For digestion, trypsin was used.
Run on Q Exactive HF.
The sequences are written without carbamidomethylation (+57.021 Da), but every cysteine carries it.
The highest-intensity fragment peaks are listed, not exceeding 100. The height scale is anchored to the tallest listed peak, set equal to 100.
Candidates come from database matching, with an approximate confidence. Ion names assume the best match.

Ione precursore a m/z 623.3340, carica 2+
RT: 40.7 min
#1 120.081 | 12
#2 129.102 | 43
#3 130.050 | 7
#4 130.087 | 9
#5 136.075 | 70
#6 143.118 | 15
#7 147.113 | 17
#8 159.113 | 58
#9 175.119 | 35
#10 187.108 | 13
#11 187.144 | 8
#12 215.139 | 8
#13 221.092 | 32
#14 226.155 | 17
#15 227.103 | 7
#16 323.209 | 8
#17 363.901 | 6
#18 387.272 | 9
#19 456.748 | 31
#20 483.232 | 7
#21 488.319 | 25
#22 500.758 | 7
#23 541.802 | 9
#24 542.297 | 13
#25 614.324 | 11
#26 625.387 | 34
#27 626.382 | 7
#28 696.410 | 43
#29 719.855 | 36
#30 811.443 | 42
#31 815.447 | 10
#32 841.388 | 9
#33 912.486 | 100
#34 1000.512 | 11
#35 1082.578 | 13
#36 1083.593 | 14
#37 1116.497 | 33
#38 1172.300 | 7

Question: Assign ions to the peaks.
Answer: y8 (912.486) | immonium Y (136.075) | y6 (696.410) | y7 (811.443) | y1 (175.119) | y5 (625.387) | b2 (221.092) | y8^2+ (456.748) | y4 (488.319) | y10 (1082.578) | precursor-H2O^2+ (614.324) | b8-H2O (841.388) | y10^2+ (541.802) | y3 (387.272) | internal IT-CO (187.144) | internal IT (215.139)

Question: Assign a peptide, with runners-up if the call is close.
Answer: YGITDAHTVLR
Assignment confidence: very strong

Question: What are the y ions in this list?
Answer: y1, y3, y4, y5, y6, y7, y8 and y10.